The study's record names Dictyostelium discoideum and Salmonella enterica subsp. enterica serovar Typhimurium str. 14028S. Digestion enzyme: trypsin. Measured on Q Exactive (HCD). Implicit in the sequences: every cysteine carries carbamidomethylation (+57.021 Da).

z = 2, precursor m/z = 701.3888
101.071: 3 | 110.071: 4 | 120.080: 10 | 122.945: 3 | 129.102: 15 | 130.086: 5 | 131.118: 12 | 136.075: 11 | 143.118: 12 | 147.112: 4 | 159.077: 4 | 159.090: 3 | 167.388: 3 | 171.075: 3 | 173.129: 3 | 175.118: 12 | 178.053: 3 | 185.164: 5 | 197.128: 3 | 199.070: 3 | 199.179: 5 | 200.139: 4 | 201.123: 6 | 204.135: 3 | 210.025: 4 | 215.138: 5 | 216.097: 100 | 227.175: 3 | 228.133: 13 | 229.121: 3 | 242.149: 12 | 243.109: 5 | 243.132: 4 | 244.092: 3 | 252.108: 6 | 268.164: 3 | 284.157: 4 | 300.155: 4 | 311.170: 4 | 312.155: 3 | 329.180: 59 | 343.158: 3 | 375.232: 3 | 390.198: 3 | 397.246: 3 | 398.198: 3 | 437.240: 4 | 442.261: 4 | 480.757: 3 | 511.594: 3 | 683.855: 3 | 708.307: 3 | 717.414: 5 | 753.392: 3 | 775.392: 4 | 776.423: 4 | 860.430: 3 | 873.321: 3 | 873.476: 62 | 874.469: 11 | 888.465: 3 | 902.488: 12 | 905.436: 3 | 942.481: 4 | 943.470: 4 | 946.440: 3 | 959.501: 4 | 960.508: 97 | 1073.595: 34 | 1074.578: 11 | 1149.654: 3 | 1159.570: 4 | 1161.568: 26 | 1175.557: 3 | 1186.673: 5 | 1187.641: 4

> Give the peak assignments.
y1 +R = 175.118, y3 +LS = 375.232, y7 = 776.423, y8 +P = 873.476, y8²⁺ = 437.240, y9 +S = 960.508, y9²⁺ = 480.757, y10 +I = 1073.595, y11 +L = 1186.673, b2 +TN = 216.097, b3 +L = 329.180, b4 +I = 442.261, b2-NH3 = 199.070, b3-H2O = 311.170, b3-NH3 = 312.155, internal-IS-CO = 173.129, internal-LI-CO = 199.179, internal-NL-CO = 200.139, internal-IS = 201.123, internal-LI = 227.175, internal-NL = 228.133, imm Q = 101.071

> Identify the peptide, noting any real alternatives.
TNLISPSQSVLSR, probability 0.99

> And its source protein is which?
eIF-2-alpha kinase activator GCN1 (gcn1, Q54WR2, Dictyostelium discoideum), residues 2472 to 2484.